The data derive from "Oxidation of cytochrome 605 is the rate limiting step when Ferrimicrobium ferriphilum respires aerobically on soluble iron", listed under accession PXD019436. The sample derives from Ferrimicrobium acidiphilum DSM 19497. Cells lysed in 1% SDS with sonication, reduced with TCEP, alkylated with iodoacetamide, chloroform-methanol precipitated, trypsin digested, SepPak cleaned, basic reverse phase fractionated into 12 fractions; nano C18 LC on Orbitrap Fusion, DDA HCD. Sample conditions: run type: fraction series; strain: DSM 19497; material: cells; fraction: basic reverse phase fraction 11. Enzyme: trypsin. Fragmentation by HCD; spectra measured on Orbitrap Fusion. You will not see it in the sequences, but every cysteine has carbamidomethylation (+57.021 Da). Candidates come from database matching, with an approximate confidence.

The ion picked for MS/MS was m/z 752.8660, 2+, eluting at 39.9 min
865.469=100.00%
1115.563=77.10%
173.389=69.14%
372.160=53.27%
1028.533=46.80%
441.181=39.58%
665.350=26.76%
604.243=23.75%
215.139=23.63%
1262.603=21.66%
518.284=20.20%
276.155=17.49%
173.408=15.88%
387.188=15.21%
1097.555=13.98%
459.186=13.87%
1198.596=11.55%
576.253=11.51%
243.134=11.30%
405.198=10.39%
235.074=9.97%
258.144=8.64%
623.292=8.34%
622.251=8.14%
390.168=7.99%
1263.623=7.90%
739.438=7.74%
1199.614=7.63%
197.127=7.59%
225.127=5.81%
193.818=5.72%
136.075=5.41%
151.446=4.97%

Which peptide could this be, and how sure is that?
1. ELM[Oxidation]SYLSFLEEK | 99%

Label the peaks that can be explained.
276.155 (y2) | 405.198 (y3) | 518.284 (y4) | 665.350 (y5) | 865.469 (y7) | 1028.533 (y8) | 1115.563 (y9) | 1262.603 (y10) | 243.134 (b2) | 390.168 (b3) | 258.144 (y2-H2O) | 387.188 (y3-H2O) | 1097.555 (y9-H2O) | 1198.596 (y10-CH4SO) | 623.292 (y10-NH3++) | 225.127 (b2-H2O) | 372.160 (b3-H2O) | 459.186 (b4-H2O) | 622.251 (b5-H2O) | 215.139 (a2) | 235.074 (int. M[Oxidation]S) | 136.075 (imm. Y)

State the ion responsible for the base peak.
That peak, m/z 865.469, is y7: the last 7 residues (LSFLEEK), charge 1+.

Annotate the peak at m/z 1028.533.
m/z 1028.533: y8, the last 8 residues (YLSFLEEK), charge 1+.